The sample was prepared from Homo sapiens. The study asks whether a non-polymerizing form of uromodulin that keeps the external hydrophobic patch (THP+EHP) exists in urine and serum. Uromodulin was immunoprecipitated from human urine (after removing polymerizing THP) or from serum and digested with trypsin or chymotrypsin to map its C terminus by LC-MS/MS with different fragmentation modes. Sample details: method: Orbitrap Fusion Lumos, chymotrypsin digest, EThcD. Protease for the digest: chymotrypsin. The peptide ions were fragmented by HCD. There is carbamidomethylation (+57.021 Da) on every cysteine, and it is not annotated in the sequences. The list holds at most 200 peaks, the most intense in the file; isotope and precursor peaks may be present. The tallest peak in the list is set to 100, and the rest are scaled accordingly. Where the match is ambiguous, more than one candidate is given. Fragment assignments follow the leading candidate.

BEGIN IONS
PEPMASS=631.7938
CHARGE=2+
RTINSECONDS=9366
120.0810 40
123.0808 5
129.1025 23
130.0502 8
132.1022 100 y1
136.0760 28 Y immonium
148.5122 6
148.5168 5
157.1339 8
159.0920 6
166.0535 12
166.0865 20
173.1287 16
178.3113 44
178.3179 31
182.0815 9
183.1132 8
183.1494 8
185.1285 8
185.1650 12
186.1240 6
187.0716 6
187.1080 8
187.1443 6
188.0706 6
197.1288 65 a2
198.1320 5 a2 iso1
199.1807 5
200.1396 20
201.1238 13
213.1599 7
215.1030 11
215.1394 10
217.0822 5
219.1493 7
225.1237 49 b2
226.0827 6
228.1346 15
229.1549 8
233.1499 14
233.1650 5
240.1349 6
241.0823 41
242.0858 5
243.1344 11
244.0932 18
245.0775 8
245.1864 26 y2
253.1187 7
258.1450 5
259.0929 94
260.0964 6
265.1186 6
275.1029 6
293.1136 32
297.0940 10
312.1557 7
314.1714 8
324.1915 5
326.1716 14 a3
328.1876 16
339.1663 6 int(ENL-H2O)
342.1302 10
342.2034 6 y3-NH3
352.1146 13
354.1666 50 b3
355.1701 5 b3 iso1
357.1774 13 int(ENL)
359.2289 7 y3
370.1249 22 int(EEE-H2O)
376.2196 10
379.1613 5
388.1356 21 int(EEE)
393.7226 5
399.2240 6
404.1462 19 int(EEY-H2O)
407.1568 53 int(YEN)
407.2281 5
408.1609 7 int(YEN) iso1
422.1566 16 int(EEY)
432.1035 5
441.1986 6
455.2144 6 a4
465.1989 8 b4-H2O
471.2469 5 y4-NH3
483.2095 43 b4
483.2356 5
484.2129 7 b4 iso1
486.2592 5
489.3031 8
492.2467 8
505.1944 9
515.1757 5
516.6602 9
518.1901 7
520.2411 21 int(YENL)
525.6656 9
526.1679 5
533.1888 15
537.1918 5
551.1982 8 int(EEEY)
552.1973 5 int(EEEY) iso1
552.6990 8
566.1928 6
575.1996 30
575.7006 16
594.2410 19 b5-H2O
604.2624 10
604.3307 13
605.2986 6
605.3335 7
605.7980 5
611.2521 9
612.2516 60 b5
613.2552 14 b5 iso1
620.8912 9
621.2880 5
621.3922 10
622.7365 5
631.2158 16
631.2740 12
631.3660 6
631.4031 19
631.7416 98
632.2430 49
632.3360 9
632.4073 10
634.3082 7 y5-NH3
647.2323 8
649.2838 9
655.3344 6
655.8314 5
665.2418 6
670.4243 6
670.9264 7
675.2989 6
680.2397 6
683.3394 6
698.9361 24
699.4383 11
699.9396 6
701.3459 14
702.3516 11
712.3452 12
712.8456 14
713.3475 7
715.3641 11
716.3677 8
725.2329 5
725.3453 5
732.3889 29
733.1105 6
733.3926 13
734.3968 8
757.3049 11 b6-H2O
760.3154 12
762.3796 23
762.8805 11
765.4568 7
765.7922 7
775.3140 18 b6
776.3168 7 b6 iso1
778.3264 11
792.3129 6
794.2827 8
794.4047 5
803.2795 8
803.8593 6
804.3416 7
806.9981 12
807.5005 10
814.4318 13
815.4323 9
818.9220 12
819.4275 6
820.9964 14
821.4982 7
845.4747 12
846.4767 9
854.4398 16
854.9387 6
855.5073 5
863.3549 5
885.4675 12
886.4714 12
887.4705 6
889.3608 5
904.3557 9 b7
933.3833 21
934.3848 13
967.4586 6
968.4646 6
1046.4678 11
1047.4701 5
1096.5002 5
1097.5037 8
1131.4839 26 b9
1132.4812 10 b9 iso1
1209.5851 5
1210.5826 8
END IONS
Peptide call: [Gln->pyro-Glu]-QLEEEYENLL
Confidence in the match: 0.99
PTMs: cyclisation to pyroglutamate on the N-terminus; Chemical formula: C56H83N11O22; Theoretical neutral mass: 1261.5714 Da; Precursor error: +1.3 ppm; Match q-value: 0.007; Organism: Homo sapiens; Order taken from the database: Q1-L2